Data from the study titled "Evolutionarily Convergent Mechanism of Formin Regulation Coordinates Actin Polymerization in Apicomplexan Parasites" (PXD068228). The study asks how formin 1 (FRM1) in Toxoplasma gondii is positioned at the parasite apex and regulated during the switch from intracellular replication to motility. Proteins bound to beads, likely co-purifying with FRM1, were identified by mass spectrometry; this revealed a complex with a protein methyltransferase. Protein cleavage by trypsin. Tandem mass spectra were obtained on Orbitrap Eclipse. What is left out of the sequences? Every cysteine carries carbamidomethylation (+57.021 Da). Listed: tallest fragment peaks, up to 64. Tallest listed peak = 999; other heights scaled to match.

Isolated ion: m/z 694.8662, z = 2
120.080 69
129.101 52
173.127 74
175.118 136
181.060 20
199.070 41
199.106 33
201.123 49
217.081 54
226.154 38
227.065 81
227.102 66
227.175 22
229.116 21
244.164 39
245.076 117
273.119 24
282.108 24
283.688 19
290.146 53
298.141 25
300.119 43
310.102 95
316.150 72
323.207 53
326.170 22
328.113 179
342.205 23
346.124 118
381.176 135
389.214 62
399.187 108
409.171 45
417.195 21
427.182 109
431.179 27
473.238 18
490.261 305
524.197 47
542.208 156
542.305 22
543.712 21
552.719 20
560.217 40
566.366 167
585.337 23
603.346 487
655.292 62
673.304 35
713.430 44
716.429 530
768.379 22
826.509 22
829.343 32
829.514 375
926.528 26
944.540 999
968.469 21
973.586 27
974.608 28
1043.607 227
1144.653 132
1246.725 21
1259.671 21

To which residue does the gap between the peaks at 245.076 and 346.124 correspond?
The gap equals 101.048 and corresponds to threonine (T), which has a residue mass of 101.048.

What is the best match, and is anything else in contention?
EDTVDLLLTVDR [very high]

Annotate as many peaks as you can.
- 175.118: y1+ +R
- 290.146: y2+ +D
- 389.214: y3+ +V
- 490.261: y4+ +T
- 603.346: y5+ +L
- 716.429: y6+ +L
- 829.514: y7+ +L
- 944.540: y8+ +D
- 1043.607: y9+ +V
- 1144.653: y10+ +T
- 1259.671: y11+ +D
- 245.076: b2+ +ED
- 346.124: b3+ +T
- 560.217: b5+ +VD
- 673.304: b6+ +L
- 273.119: y2-NH3+
- 473.238: y4-NH3+
- 585.337: y5-H2O+
- 926.528: y8-H2O+
- 227.065: b2-H2O+
- 328.113: b3-H2O+
- 427.182: b4-H2O+
- 542.208: b5-H2O+
- 655.292: b6-H2O+
- 768.379: b7-H2O+
- 217.081: a2+
- 173.127: internal-TV-CO
- 201.123: internal-TV
- 227.175: internal-LL
- 229.116: internal-DL
- 298.141: internal-DTV-H2O
- 316.150: internal-DTV
- 342.205: internal-DLL
- 431.179: internal-DTVD

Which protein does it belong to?
Rhoptry protein ROP15 (ROP15, S8GHP7), residues 237 to 248.